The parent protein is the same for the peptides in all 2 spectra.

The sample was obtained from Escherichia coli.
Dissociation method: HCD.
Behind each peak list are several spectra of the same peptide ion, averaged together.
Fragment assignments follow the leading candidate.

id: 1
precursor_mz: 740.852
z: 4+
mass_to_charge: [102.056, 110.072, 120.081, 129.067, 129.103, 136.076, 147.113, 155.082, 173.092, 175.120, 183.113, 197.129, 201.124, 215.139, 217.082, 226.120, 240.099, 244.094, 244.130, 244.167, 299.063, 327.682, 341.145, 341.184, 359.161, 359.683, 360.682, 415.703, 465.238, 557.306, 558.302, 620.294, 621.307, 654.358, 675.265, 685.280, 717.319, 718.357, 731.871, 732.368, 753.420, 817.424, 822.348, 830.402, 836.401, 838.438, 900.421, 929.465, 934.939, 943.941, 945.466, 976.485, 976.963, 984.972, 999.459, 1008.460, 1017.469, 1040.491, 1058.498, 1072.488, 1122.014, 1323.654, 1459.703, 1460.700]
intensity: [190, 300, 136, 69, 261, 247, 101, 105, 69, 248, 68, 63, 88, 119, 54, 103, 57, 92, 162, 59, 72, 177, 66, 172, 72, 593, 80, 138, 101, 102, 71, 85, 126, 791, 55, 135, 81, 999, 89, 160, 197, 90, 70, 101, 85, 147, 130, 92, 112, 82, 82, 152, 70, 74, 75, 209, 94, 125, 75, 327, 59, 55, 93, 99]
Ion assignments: 175.120 [y1+], 621.307 [y5+], 718.357 [y6+], 359.683 [y6++], 817.424 [y7+], 717.319 [b5+], 359.161 [b5++], 830.402 [b6+], 415.703 [b6++], 929.465 [b7+], 465.238 [b7++], 1459.703 [b11+], 836.401 [b13++], 900.421 [b14++], 943.941 [b15++], 1008.460 [b16++], 1072.488 [b17++], 1122.014 [b18++], 557.306 [y5-CH4SO+], 654.358 [y6-CH4SO+], 327.682 [y6-CH4SO++], 753.420 [y7-CH4SO+], 934.939 [b15-H2O++], 999.459 [b16-H2O++], 155.082 [internal PG], 197.129 [internal VP], 217.082 [internal SE], 244.094 [internal DQ], 341.145 [internal PDQ], 685.280 [internal PDQSEQ], 102.056 [E immonium], 110.072 [H immonium], 120.081 [F immonium], 136.076 [Y immonium], 558.302 [y5-CH4SO+ isotope], 1460.700 [b11+ isotope]
What it could be:
* MRHYEIVFM[Oxidation]VHPDQSEQVPGM[Oxidation]IER 99%

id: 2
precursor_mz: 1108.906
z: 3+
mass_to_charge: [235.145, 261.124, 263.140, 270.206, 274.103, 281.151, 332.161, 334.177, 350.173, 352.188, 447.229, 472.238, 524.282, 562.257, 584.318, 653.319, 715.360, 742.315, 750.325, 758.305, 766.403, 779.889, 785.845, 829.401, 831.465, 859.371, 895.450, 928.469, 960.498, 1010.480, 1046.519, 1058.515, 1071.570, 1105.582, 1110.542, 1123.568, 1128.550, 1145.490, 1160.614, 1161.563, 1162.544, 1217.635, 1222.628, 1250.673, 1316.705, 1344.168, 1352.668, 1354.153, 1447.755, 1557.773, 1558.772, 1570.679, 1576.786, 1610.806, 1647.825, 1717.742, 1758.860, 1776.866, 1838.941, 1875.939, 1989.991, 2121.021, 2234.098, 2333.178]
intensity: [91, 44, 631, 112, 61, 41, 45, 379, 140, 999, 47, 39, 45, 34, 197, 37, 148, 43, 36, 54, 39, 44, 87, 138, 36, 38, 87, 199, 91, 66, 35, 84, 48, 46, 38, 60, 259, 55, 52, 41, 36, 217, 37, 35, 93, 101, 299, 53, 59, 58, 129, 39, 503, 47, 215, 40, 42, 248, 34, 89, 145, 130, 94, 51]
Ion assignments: 524.282 [y4+], 653.319 [y5+], 766.403 [y6+], 895.450 [y7+], 1010.480 [y8+], 1123.568 [y9+], 1222.628 [y10+], 1576.786 [y13+], 1647.825 [y14+], 1776.866 [y15+], 1875.939 [y16+], 1989.991 [y17+], 2121.021 [y18+], 2234.098 [y19+], 2333.178 [y20+], 1352.668 [y23++], 1558.772 [y13-H2O+], 779.889 [y13-H2O++], 1758.860 [y15-H2O+], 1344.168 [y23-NH3++], 332.161 [internal TTF-H2O], 350.173 [internal TTF]
What it could be:
* NKLHKAHYVLMNVEAPQEVIDELETTFR 99%

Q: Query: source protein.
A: Small ribosomal subunit protein bS6 (rpsF, P02358).

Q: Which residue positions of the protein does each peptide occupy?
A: MRHYEIVFMVHPDQSEQVPGMIER (1-24), NKLHKAHYVLMNVEAPQEVIDELETTFR (52-79).

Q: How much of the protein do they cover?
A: 52 of 135 amino acid residues (39%).